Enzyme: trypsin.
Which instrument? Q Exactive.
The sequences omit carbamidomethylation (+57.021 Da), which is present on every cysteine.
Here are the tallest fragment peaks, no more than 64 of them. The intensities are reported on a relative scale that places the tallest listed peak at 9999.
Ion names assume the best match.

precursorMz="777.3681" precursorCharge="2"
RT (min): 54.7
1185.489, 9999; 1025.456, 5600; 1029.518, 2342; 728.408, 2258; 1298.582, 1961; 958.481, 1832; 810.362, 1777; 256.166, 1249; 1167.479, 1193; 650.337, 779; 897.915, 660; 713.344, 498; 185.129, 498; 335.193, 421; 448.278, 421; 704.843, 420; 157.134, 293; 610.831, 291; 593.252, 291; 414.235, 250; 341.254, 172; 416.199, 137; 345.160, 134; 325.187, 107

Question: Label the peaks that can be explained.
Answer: 157.134 = a2, 185.129 = b2, 256.166 = b3, 335.193 = y3, 345.160 = int. AIC, 448.278 = y4, 593.252 = y10^2, 650.337 = y6, 810.362 = y7, 1025.456 = y9, 1167.479 = y10-H2O, 1185.489 = y10, 1298.582 = y11

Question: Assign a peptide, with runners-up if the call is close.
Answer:
#1 ALAICSQCSDISTK - 99%

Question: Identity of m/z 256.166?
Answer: The ion at m/z 256.166 is b3, corresponding to the first 3 residues (ALA), charge 1+.

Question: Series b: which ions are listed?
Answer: b2 and b3.

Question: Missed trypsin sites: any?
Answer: No missed cleavages.